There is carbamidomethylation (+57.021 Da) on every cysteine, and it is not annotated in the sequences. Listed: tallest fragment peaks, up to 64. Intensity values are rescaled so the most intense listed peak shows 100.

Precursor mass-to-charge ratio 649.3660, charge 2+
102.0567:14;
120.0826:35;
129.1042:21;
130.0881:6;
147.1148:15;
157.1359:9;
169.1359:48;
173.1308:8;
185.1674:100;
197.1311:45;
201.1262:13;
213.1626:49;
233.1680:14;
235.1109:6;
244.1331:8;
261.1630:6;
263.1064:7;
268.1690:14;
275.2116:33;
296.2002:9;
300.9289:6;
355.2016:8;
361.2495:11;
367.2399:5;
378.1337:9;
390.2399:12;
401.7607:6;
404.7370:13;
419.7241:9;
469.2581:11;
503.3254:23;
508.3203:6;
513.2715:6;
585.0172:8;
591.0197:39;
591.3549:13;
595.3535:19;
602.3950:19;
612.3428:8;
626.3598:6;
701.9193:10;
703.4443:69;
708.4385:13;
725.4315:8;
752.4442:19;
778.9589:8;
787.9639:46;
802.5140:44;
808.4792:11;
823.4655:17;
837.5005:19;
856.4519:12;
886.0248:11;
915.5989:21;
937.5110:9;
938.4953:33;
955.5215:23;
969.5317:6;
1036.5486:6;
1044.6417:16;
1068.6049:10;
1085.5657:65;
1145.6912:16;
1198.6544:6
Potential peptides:
1) VLFDDISFTIK (prob. 0.99)
Formula: C62H96N12O18; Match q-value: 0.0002; Observed mass: 1296.717 Da
Fragment matches:
102.0567:14 (unassigned);
120.0826:35 (immonium F);
129.1042:21 (y_1-H2O);
130.0881:6 (y_1-NH3);
147.1148:15 (y_1);
157.1359:9 (unassigned);
169.1359:48 (unassigned);
173.1308:8 (unassigned);
185.1674:100 (a_2);
197.1311:45 (unassigned);
201.1262:13 (unassigned);
213.1626:49 (b_2);
233.1680:14 (unassigned);
235.1109:6 (unassigned);
244.1331:8 (unassigned);
261.1630:6 (unassigned);
263.1064:7 (unassigned);
268.1690:14 (unassigned);
275.2116:33 (unassigned);
296.2002:9 (unassigned);
300.9289:6 (unassigned);
355.2016:8 (unassigned);
361.2495:11 (y_3);
367.2399:5 (unassigned);
378.1337:9 (int(FDD));
390.2399:12 (unassigned);
401.7607:6 (unassigned);
404.7370:13 (unassigned);
419.7241:9 (unassigned);
469.2581:11 (unassigned);
503.3254:23 (unassigned);
508.3203:6 (y_4);
513.2715:6 (unassigned);
585.0172:8 (unassigned);
591.0197:39 (unassigned);
591.3549:13 (unassigned);
595.3535:19 (y_5);
602.3950:19 (unassigned);
612.3428:8 (unassigned);
626.3598:6 (unassigned);
701.9193:10 (unassigned);
703.4443:69 (unassigned);
708.4385:13 (y_6);
725.4315:8 (unassigned);
752.4442:19 (unassigned);
778.9589:8 (unassigned);
787.9639:46 (unassigned);
802.5140:44 (unassigned);
808.4792:11 (unassigned);
823.4655:17 (y_7);
837.5005:19 (unassigned);
856.4519:12 (unassigned);
886.0248:11 (unassigned);
915.5989:21 (unassigned);
937.5110:9 (unassigned);
938.4953:33 (y_8);
955.5215:23 (unassigned);
969.5317:6 (unassigned);
1036.5486:6 (unassigned);
1044.6417:16 (unassigned);
1068.6049:10 (unassigned);
1085.5657:65 (y_9);
1145.6912:16 (unassigned);
1198.6544:6 (y_10)

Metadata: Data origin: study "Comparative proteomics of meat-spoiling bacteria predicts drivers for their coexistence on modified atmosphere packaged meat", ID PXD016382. Sample details: material: bacterial cells; medium: meat simulation medium; time: exponential growth phase. Enzyme: trypsin. Instrument: Q Exactive HF-X; fragmentation: HCD.